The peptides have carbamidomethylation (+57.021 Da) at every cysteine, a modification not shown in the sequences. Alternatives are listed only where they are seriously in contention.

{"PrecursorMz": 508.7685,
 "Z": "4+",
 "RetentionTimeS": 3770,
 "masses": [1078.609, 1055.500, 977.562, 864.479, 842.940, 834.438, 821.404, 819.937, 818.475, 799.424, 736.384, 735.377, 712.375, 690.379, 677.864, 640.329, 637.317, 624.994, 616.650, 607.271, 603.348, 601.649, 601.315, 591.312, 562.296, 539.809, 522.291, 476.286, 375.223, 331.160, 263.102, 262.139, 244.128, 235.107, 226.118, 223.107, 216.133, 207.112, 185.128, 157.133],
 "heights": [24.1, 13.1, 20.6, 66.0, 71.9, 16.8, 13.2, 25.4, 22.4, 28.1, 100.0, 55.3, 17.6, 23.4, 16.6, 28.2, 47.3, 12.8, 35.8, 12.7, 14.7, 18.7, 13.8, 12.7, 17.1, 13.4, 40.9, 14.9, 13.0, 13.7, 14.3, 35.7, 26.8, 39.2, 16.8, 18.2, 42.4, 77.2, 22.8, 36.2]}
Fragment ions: 736.384 [y6+]; 207.112 [internal AY-CO]; 842.940 [y14++]; 864.479 [y7+]; 735.377 [y12++]; 637.317 [y5+]; 216.133 [internal SK]; 522.291 [y4+]; 235.107 [internal AY]; 157.133 [a2+]; 616.650 [y15+++]; 262.139 [y2+]; 640.329 [y16+++]; 799.424 [y13++]; 244.128 [y2-H2O+]; 1078.609 [y9+]; 185.128 [b2+]; 977.562 [y8+]; 562.296 [y14+++]; 677.864 [y11++]; 263.102 [internal DF]; 331.160 [b6-NH3++]; 539.809 [y9++]; 1055.500 [b9+]; 375.223 [y3+]
Peptide matches: {"IAYSKDFETLKVDFLS(fo)K": "90%"}
Formula: C95H146N20O29 | Mass error: -5.7 ppm | Intensity explained: 78% | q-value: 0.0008 | From protein: Glutathione S-transferase class-mu 26 kDa isozyme (P08515) | Taxon: Schistosoma japonicum

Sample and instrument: Species sampled: Mus musculus. The sample: material: neutrophils; treatment: fMLP; bait GST-Rac1-G15A; extract: GST-Rac1-G15A pull-down, high-pH reversed-phase fractions. Digestion of the proteins employed trypsin. MS instrument: Orbitrap Fusion Lumos | fragmentation: HCD.